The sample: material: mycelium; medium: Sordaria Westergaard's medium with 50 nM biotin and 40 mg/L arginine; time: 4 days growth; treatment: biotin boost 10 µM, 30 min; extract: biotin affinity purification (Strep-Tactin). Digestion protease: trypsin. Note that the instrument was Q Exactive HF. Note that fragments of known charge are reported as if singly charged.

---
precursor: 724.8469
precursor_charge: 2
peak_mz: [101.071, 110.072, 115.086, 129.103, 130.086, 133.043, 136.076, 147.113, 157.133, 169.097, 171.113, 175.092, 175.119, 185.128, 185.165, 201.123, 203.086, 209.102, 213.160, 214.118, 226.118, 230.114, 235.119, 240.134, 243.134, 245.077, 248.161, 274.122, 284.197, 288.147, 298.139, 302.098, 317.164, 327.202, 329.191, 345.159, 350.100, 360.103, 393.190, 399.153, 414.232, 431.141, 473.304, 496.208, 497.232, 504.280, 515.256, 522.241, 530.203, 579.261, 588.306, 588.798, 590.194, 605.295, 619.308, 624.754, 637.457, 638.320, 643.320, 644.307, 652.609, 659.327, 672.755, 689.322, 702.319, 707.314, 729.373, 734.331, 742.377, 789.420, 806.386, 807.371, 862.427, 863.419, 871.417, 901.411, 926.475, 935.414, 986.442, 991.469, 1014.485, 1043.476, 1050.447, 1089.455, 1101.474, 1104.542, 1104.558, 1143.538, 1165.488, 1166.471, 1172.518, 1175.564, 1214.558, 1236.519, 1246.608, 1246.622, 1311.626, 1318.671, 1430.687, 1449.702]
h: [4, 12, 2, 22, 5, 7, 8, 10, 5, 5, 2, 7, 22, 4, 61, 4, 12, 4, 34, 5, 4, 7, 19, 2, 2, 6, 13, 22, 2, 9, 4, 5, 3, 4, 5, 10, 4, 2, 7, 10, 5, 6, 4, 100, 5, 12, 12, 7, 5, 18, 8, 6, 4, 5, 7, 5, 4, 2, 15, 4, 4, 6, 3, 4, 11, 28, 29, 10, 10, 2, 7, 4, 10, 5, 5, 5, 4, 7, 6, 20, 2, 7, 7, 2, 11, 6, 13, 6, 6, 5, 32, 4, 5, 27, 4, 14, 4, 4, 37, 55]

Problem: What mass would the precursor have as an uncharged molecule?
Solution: The value is 1447.679 Da, the product of (m/z − 1.00728) and 2.

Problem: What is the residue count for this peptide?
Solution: It has 13 residues.

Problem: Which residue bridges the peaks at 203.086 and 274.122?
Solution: The observed gap, 71.036, agrees with the residue mass of alanine (A), 71.037.

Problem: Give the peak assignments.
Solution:
- a2+, 175.092
- y1+, 175.119
- b2+, 203.086
- b3+, 274.122
- a4+, 317.164
- b4+, 345.159
- y4+, 504.280
- y10++, 588.306
- y5+, 619.308
- y12++, 659.327
- y6+, 734.331
- y7+, 862.427
- y8+, 991.469
- y9+, 1104.558
- y11+, 1246.622

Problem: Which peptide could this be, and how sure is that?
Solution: MAAALEKDDSIER
ID confidence: good

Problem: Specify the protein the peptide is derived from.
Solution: DUF6314 domain-containing protein (SMACR_01467, A0A8S8ZS00), residues 403 to 415.

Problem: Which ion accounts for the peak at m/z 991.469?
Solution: m/z 991.469, ion y8+, the last 8 residues (EKDDSIER), charge 1+.

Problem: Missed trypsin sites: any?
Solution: 1, located after K7.